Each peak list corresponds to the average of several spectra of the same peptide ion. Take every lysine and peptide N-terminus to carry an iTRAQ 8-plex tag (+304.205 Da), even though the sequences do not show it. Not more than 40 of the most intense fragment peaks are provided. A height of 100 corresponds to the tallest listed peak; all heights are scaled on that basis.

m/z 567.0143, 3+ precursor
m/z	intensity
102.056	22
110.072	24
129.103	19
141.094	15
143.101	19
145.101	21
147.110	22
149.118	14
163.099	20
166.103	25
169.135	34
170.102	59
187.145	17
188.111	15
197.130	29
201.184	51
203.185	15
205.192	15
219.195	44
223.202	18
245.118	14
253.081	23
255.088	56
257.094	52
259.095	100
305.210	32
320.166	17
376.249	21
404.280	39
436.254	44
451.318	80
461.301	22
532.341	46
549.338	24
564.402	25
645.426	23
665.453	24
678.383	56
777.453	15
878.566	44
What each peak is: 102.056 imm(E); 305.210 cleaved tag; 436.254 b1; 451.318 y1; 549.338 b2; 564.402 y2; 665.453 y3; 678.383 b3; 777.453 b4
Putative peptide: MIEVTGVTLK
Match confidence: 99%
Alternatives: none found
Monoisotopic mass: 1698.0211 Da | Intensity explained: 26% | Bond coverage: 7 of 9 | Protein: 2,4-dienoyl-CoA reductase [(2E)-enoyl-CoA-producing] (fadH, P42593) | Location: 435-444 | Organism: Escherichia coli

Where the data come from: The sample was taken from Escherichia coli. Fragmentation was carried out by HCD.